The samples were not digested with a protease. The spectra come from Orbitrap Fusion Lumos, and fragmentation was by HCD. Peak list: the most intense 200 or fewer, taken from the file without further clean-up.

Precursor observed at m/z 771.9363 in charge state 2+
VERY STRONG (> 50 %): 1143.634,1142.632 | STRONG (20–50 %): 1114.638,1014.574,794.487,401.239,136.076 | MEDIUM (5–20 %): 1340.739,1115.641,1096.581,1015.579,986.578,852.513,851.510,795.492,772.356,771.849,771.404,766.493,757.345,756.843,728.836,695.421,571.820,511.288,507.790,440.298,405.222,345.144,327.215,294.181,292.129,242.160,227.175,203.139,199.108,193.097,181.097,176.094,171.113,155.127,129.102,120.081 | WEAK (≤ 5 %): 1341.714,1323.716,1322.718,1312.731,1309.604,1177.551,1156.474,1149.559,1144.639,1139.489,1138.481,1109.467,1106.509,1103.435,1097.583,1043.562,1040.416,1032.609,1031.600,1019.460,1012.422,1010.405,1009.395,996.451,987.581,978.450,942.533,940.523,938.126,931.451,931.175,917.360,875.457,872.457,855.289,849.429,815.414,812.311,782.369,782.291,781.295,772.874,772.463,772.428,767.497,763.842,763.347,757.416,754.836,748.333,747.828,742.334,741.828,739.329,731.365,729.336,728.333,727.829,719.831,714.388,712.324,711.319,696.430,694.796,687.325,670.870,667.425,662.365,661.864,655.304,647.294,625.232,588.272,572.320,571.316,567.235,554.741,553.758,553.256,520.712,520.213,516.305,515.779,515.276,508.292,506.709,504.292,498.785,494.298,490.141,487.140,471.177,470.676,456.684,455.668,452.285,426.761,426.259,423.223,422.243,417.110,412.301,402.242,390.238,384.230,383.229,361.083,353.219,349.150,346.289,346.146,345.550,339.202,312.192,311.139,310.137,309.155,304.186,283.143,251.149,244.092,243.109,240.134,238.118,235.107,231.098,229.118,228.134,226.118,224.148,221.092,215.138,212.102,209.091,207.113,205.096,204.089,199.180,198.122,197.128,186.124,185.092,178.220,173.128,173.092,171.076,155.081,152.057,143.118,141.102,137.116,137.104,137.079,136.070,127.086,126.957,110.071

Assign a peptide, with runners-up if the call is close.
LGRIPSAVGYQPTLA
Estimated confidence: 99%

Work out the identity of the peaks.
imm Y: 136.076
imm Y M+1: 137.079
a2: 143.118
b2: 171.113
internal PT-H2O: 181.097
internal PS: 185.092
internal GY-CO: 193.097
internal TL-H2O: 197.128
internal QP-CO: 198.122
internal PT: 199.108
y2: 203.139
internal TL: 215.138
internal GY: 221.092
internal QP: 226.118
internal AVG: 228.134
internal YQ: 292.129
internal PTL-H2O: 294.181
y3: 304.186
internal PTL: 312.192
b3: 327.215
internal GYQ: 349.150
y4-H2O: 383.229
y4-H2O M+1: 384.230
y4: 401.239
y4 M+1: 402.242
a4: 412.301
b9^2: 426.259
b9^2 M+1: 426.761
b4: 440.298
b10-H2O^2: 498.785
b10^2: 507.790
b10^2 M+1: 508.292
y5-H2O: 511.288
b11^2: 571.820
b11^2 M+1: 572.320
b13-H2O^2: 661.864
b13-H2O^2 M+1: 662.365
a7: 667.425
b13^2: 670.870
b7: 695.421
b7 M+1: 696.430
a8: 766.493
a8 M+1: 767.497
b8: 794.487
b8 M+1: 795.492
b9: 851.510
b9 M+1: 852.513
a10: 986.578
a10 M+1: 987.581
b10: 1014.574
b10 M+1: 1015.579
a11: 1114.638
a11 M+1: 1115.641
b11: 1142.632
b11 M+1: 1143.634
b11 M+2: 1144.639
a13: 1312.731
b13-H2O: 1322.718
b13-H2O M+1: 1323.716
b13: 1340.739

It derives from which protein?
ATP synthase F(1) complex subunit beta, mitochondrial (ATP5F1B, P06576), residues 322 to 336.